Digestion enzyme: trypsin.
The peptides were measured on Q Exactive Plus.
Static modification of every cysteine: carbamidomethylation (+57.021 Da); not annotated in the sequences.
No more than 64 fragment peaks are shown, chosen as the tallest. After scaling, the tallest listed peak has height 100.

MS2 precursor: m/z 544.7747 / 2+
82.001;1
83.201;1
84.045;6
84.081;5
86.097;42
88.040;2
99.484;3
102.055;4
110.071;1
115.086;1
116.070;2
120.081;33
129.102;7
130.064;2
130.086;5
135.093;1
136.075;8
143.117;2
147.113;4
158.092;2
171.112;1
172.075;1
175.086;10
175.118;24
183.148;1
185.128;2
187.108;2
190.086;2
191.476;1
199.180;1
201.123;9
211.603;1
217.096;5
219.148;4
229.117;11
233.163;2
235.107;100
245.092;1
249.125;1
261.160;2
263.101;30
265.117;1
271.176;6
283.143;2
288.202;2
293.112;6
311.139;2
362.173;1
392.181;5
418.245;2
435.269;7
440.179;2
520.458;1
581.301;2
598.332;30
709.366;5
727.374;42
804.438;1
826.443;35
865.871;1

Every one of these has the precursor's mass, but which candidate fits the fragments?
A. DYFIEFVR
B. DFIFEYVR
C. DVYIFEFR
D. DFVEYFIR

Final answer: D, DFVEYFIR. b and y ion matches: 1 for A, 3 for B, 1 for C and 8 for D.

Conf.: secure
Marked peaks:
| m/z | ion |
|---|---|
| 175.118 | y1 |
| 288.202 | y2 |
| 435.269 | y3 |
| 598.332 | y4 |
| 727.374 | y5 |
| 826.443 | y6 |
| 263.101 | b2 |
| 362.173 | b3 |
| 158.092 | y1-17 |
| 271.176 | y2-17 |
| 418.245 | y3-17 |
| 581.301 | y4-17 |
| 709.366 | y5-18 |
| 245.092 | b2-18 |
| 88.040 | a1 |
| 235.107 | a2 |
| 201.123 | internal-VE-28 |
| 229.117 | internal-VE |
| 233.163 | internal-FI-28 |
| 261.160 | internal-FI |
| 265.117 | internal-EY-28 |
| 283.143 | internal-YF-28 |
| 293.112 | internal-EY |
| 311.139 | internal-YF |
| 392.181 | internal-VEY |
| 440.179 | internal-EYF |
| 84.045 | imm E-18 |
| 86.097 | imm L/I |
| 102.055 | imm E |
| 120.081 | imm F |
| 136.075 | imm Y |